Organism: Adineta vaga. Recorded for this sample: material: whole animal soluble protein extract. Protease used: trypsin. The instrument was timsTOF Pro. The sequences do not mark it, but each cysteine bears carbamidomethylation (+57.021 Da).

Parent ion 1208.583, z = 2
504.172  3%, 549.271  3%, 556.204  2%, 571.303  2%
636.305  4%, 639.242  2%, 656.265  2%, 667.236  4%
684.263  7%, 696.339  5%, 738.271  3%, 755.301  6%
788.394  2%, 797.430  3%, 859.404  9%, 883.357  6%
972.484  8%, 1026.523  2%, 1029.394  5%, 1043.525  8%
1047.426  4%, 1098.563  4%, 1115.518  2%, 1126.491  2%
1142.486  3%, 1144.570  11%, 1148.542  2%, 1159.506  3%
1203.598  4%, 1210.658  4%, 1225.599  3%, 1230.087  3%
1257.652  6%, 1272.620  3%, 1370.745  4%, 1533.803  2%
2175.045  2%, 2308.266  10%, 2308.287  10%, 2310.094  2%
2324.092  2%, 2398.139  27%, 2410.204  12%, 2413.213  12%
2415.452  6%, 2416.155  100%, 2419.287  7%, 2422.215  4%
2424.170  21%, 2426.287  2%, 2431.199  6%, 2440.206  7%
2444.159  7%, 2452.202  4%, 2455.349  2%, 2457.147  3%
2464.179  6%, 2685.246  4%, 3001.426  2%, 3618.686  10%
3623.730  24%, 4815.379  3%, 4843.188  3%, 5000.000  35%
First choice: QNYDYAQYLLTALYFESWK (prob. 99%)
Modified residues: none | Molecular formula: C116H158N24O33 | Calculated mass: 2415.1423 Da | Share of listed intensity explained: 42% | Bond coverage: 11 of 18
Assignments:
504.172	b(4)-NH3
549.271	y(4)
556.204	internal NYDY
656.265	a(5)
667.236	b(5)-NH3
684.263	b(5)
696.339	y(5)
738.271	b(6)-NH3
755.301	b(6)
859.404	y(6)
883.357	b(7)
972.484	y(7)
1029.394	b(8)-NH3
1043.525	y(8)
1142.486	b(9)-NH3
1144.570	y(9)
1159.506	b(9)
1257.652	y(10)
1370.745	y(11)
1533.803	y(12)
2416.155	precursor